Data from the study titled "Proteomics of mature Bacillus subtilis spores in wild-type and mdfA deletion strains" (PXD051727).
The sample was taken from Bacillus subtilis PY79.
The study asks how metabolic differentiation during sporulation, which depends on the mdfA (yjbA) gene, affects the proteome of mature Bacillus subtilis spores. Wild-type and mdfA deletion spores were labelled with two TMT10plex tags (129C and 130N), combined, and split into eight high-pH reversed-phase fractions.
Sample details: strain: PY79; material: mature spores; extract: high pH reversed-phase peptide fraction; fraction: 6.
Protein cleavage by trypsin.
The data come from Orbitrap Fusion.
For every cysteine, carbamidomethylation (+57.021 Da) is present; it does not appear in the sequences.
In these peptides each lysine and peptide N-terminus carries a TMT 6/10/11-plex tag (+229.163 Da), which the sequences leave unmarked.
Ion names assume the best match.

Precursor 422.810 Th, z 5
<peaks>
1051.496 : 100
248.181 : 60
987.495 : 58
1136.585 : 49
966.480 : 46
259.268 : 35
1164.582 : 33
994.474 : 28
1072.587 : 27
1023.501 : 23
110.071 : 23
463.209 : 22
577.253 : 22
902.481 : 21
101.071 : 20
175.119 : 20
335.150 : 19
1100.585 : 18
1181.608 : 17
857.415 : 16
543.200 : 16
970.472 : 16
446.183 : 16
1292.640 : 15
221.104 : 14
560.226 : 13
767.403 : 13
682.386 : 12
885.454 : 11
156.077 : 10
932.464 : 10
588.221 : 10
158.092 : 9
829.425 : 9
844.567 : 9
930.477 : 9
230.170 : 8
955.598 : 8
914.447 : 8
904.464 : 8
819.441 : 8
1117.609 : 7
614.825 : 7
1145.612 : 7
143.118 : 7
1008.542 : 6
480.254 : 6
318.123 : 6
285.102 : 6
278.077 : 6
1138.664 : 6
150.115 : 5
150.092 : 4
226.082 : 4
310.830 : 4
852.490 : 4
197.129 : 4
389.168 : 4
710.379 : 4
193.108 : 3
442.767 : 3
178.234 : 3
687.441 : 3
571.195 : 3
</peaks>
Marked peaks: b7 = 1051.496 | b7-CH4SO = 987.495 | a8 = 1136.585 | a6 = 966.480 | b8 = 1164.582 | b6 = 994.474 | a7 = 1023.501 | H immonium = 110.071 | y3 = 463.209 | y4 = 577.253 | Q immonium = 101.071 | y1 = 175.119 | y2 = 335.150 | b8-CH4SO = 1100.585 | b5 = 857.415 | y3-NH3 = 446.183 | b9 = 1292.640 | y4-NH3 = 560.226 | b11^2+ = 767.403 | y1-NH3 = 158.092 | a5 = 829.425 | b6-CH4SO = 930.477 | cleaved tag = 230.170 | y2-NH3 = 318.123
Peptide: M[Oxidation]HNTQHGLQQLNQCR, probability 99%
Elemental formula: C82[13C]4H141N30[15N]O27S2
Calculated monoisotopic mass: 2109.0159 Da
Intensity explained: 59%
Bond coverage: 9 of 14
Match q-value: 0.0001
Protein: Uncharacterized protein YxeD (yxeD, P54943)
Residues: 1-15
Species: Bacillus subtilis